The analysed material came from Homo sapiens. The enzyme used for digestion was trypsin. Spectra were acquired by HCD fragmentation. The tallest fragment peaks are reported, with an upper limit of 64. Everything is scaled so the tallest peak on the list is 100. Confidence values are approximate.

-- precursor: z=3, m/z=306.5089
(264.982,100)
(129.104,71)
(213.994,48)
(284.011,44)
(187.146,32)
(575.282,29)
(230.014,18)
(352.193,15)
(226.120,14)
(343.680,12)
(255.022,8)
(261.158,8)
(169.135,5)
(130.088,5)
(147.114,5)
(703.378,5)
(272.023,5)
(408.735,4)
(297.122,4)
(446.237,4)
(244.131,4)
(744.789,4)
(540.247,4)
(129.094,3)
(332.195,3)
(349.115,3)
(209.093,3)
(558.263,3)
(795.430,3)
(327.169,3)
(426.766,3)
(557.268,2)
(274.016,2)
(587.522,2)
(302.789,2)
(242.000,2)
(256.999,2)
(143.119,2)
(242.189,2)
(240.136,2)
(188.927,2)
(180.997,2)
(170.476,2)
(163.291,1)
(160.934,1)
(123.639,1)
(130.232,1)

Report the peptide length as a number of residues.
A total of 8 residues.

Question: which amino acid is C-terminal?
Lysine, K.

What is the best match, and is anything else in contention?
TLKENANK (prob. 99%)

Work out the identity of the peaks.
y1-H2O at 129.10, y1-NH3 at 130.09, y1 at 147.11, a2 at 187.15, y2-NH3 at 244.13, y2 at 261.16, y3 at 332.20, y6-NH3 2+ at 343.68, y6 2+ at 352.19, y7 2+ at 408.74, y4 at 446.24, y5-H2O at 557.27, y5 at 575.28, y6 at 703.38

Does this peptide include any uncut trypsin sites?
Total missed: 1 (after K3).

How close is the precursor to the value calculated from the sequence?
theoretical_mz=306.5065; error=+7.7 ppm.

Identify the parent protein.
S-methyl-5'-thioadenosine phosphorylase (MTAP, Q13126), residues 239 to 246.

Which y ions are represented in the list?
y1, y2, y3, y4, y5, y6 and y7.